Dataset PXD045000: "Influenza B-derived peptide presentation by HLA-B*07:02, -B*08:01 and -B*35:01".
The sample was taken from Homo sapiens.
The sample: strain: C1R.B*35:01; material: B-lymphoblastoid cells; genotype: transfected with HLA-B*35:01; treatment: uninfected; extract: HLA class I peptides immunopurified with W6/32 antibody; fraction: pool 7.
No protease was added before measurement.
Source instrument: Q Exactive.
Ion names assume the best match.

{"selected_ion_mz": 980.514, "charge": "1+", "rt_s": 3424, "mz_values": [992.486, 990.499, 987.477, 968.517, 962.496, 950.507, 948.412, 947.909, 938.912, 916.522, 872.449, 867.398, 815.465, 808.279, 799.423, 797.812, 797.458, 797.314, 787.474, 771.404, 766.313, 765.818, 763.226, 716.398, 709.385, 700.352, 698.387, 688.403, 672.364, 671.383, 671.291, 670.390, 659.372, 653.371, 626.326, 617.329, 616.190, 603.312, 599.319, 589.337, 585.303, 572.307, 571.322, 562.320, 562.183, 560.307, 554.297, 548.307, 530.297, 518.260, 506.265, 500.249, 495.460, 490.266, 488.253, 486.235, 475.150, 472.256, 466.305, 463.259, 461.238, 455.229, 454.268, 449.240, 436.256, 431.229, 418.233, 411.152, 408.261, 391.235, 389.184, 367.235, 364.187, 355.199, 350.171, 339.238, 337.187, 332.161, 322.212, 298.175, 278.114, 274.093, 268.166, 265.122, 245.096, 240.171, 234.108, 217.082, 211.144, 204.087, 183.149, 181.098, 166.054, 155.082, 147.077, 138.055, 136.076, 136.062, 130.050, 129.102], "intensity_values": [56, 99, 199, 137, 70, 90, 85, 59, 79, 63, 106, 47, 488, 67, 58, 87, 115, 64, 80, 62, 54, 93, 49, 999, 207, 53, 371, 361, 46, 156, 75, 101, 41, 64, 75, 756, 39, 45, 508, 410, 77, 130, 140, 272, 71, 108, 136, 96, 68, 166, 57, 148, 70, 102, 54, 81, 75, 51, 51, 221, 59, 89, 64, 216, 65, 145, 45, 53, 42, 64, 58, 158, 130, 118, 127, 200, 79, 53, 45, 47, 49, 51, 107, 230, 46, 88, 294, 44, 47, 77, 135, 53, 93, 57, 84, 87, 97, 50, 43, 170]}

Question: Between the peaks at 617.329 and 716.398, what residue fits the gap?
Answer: The residue matching the gap of 99.069 is valine (V), residue mass 99.068.

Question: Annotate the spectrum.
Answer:
136.076	imm. Y
155.082	b2
166.054	y1
240.171	a3
265.122	y2
268.166	b3
298.175	PIS internal
332.161	SYV-H2O internal
337.187	b4-H2O
350.171	SYV internal
355.199	b4
364.187	y3
449.240	SYVV internal
461.238	PISY internal
463.259	y4
490.266	a5
500.249	b5-H2O
518.260	b5
560.307	PISYV internal
562.320	y5-CH4SO
589.337	a6
599.319	b6-H2O
617.329	b6
626.326	y5
688.403	a7
698.387	b7-H2O
716.398	b7
787.474	a8
797.458	b8-H2O
815.465	b8
962.496	precursor-H2O

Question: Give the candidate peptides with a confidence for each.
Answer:
#1 GPISYVVVM[Oxidation] (confidence 0.99)

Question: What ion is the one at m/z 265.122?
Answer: m/z 265.122 is identified as y2, representing the last 2 residues (VM), charge 1+.

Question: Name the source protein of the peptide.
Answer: Heterogeneous nuclear ribonucleoprotein L (HNRNPL, P14866), residues 126 to 134.

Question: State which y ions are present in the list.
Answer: y1, y2, y3, y4 and y5.